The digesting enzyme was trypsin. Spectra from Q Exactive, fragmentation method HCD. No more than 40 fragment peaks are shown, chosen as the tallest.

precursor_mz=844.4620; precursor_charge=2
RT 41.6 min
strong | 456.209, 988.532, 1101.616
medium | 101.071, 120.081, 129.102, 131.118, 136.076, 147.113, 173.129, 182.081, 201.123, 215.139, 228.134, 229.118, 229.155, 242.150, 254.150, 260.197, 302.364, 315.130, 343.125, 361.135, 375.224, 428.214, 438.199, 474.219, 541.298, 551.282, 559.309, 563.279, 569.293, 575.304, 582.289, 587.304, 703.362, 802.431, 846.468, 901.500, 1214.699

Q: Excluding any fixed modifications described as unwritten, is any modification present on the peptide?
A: Yes, this peptide has deamidation on N2.

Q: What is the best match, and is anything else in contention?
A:
* LN(deam)SGTIISVVQAEDLK, probable, 95%

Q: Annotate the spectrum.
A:
m/z 147.113: y1+
m/z 260.197: y2+
m/z 375.224: y3+
m/z 575.304: y5+
m/z 703.362: y6+
m/z 802.431: y7+
m/z 901.500: y8+
m/z 988.532: y9+
m/z 1101.616: y10+
m/z 1214.699: y11+
m/z 229.118: b2+
m/z 474.219: b5+
m/z 587.304: b6+
m/z 129.102: y1-H2O+
m/z 456.209: b5-H2O+
m/z 569.293: b6-H2O+
m/z 201.123: a2+
m/z 559.309: a6+
m/z 215.139: TI internal
m/z 228.134: VQ internal
m/z 361.135: N(deam)SGT internal
m/z 428.214: VQAE internal
m/z 101.071: Q immonium

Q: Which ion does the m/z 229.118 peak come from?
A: Assignment for m/z 229.118: b2+, i.e. the first 2 residues (LN), charge 1+.